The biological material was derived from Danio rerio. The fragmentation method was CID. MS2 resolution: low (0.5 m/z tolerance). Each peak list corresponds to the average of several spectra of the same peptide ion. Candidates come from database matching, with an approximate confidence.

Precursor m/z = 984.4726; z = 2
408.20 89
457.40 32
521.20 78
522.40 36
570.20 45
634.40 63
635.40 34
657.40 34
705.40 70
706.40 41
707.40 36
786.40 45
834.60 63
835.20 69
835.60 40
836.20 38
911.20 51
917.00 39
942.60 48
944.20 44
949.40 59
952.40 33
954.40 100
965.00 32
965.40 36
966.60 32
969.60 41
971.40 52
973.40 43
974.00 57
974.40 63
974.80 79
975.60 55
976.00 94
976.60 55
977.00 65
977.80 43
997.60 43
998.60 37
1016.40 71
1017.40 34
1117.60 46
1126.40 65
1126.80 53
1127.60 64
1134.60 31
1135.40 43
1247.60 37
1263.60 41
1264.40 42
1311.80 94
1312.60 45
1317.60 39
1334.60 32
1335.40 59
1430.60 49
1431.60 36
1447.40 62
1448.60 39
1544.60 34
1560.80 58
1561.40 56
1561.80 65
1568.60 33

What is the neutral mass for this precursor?
From (m/z − 1.00728) × 2 we get 1966.931 Da.

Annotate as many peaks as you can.
408.20 (y3) | 521.20 (y4) | 634.40 (y5) | 705.40 (y6) | 834.60 (y7) | 997.60 (y8) | 1126.40 (y9) | 1311.80 (y11) | 1568.60 (y13) | 657.40 (b6) | 971.40 (b9) | 1134.60 (b10) | 1263.60 (b11) | 1334.60 (b12) | 1560.80 (b14) | 635.40 (y5 iso1) | 706.40 (y6 iso1)

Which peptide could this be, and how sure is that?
{"ANITEQGQEYEALLNM(ox)K": "99%"}

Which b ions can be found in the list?
b6, b9, b10, b11, b12 and b14.